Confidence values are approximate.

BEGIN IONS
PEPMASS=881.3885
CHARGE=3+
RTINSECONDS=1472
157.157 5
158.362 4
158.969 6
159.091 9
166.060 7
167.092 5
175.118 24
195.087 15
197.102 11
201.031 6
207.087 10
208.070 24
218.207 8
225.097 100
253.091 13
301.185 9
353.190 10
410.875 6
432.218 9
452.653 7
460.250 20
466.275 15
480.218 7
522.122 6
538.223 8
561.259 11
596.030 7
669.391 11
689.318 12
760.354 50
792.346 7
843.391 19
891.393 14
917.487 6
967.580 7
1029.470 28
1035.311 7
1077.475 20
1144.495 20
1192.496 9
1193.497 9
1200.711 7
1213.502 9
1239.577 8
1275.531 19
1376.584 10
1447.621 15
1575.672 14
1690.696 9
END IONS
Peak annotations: {"imm W": 159.091, "y1": 175.118, "a2": 197.102, "b2-H2O": 207.087, "b2": 225.097, "int HD": 253.091, "b3": 353.190, "y3": 432.218, "b4": 466.275, "y4": 561.259, "y5": 689.318, "y6": 760.354, "y7": 891.393, "y8": 1077.475, "y9": 1192.496, "y9+i": 1193.497, "y10-CH4SO": 1275.531, "y11-CH4SO": 1376.584, "y12-CH4SO": 1447.621, "y14-CH4SO": 1575.672, "y15-CH4SO": 1690.696}
Leading candidate: SHKIGEVHDGAATM(ox)DWMAQEQER 99%
Mods: oxidation on M14
Mass error: -8.0 ppm
Bonds covered: 11 of 22
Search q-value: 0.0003
Species: Flavobacterium johnsoniae
Observed mass: 2641.144 Da

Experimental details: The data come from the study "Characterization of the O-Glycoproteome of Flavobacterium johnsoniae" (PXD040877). Species sampled: Flavobacterium johnsoniae UW101. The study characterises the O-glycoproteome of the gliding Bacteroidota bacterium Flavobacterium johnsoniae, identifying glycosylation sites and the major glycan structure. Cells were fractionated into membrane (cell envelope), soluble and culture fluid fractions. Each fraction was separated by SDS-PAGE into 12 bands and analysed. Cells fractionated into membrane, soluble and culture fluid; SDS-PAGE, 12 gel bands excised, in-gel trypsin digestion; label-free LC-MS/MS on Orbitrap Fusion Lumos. Experimental condition: strain: UW101; material: soluble fraction; extract: SDS-PAGE gel bands, trypsin digest. Protein digestion was performed with trypsin. Data were collected on Orbitrap Fusion Lumos.